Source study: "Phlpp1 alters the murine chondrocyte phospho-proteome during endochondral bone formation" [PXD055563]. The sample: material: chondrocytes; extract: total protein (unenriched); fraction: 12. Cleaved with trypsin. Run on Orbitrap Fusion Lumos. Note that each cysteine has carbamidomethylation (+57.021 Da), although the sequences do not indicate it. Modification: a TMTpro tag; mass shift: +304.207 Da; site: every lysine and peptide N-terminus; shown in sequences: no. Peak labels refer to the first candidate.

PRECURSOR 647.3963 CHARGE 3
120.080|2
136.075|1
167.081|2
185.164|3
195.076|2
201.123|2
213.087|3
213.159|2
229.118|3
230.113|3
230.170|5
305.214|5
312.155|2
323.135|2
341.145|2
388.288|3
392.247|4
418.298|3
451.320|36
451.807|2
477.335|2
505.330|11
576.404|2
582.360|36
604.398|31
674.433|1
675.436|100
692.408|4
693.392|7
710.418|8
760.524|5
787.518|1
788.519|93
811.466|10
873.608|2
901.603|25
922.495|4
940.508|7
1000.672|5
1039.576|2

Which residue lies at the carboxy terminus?
K, lysine.

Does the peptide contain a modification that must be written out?
Modifications to report: none.

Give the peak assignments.
| m/z | ion |
|---|---|
| 451.32 | y1+ |
| 582.36 | y2+ |
| 710.42 | y3+ |
| 811.47 | y4+ |
| 940.51 | y5+ |
| 1039.58 | y6+ |
| 392.25 | b1+ |
| 505.33 | b2+ |
| 604.40 | b3+ |
| 675.44 | b4+ |
| 788.52 | b5+ |
| 901.60 | b6+ |
| 1000.67 | b7+ |
| 692.41 | y3-H2O+ |
| 693.39 | y3-NH3+ |
| 922.50 | y5-H2O+ |
| 477.34 | a2+ |
| 576.40 | a3+ |
| 760.52 | a5+ |
| 873.61 | a6+ |
| 185.16 | internal-LV-CO |
| 201.12 | internal-VE-CO |
| 213.16 | internal-LV |
| 229.12 | internal-VE |
| 230.11 | internal-TQ |
| 305.21 | tag ion |

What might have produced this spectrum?
- SLVALLVETQMK (prob. 99%)